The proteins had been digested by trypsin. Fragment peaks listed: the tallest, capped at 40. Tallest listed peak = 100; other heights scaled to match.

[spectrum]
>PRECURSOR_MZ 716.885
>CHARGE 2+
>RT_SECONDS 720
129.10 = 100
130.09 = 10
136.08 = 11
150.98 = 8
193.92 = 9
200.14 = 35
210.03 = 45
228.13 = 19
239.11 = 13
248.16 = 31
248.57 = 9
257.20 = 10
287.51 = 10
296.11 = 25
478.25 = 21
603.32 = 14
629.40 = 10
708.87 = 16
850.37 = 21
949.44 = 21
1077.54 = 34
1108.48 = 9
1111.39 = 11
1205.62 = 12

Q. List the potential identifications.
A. NLKKVEQDTETK
ID confidence: secure
Alternatives: none close

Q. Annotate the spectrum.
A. y2 = 248.16, y4 = 478.25, y7 = 850.37, y8 = 949.44, y9 = 1077.54, y10 = 1205.62, y10++ = 603.32, b2 = 228.13, y1-H2O = 129.10, y1-NH3 = 130.09, a2 = 200.14, int. KK = 257.20